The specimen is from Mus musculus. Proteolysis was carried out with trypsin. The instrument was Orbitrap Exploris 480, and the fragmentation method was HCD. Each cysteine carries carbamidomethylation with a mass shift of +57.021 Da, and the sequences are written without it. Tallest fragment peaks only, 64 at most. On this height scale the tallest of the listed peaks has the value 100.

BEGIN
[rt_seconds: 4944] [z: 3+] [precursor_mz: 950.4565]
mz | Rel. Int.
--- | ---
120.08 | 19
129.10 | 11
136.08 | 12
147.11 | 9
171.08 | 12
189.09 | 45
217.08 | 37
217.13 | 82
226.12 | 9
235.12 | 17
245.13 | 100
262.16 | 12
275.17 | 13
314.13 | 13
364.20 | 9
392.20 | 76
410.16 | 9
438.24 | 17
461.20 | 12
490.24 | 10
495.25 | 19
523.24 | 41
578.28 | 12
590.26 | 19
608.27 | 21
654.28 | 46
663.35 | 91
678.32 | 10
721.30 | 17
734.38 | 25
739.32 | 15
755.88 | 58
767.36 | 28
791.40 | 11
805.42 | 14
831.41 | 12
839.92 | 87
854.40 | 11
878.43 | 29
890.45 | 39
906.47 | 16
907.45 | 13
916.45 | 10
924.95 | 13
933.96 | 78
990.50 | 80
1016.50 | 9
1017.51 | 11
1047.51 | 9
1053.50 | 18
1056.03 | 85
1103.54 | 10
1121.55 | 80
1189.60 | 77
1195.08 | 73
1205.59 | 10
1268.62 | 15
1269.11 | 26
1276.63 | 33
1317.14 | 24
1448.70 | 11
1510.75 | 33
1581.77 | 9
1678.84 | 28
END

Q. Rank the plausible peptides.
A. SEPFFMMISTPAPHSPWTAAPQYQK
Confidence: almost certain
Also possible: -

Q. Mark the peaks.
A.
120.08  immonium F
129.10  y1-H2O+
136.08  immonium Y
147.11  y1+
189.09  a2+
217.08  b2+
217.13  int PF-CO
226.12  int PQ
235.12  int PH
245.13  int PF
275.17  y2+
314.13  b3+
392.20  int PFF
410.16  int FMM
438.24  y3+
461.20  b4+
490.24  int PAPHS
523.24  int PFFM
590.26  b5-H2O+
608.27  b5+
654.28  int PFFMM
663.35  y5+
721.30  b6-H2O+
734.38  y6+
739.32  b6+
755.88  y13++
767.36  int PFFMMI
791.40  y14++
805.42  y7+
831.41  y15-NH3++
839.92  y15++
878.43  y23+++
890.45  y16++
906.47  y8+
924.95  y17-H2O++
933.96  y17++
990.50  y18++
1047.51  y19-NH3++
1056.03  y19++
1121.55  y20++
1189.60  y10+
1195.08  y21++
1268.62  y22++
1276.63  y11+
1317.14  y23++
1510.75  y13+
1581.77  y14+
1678.84  y15+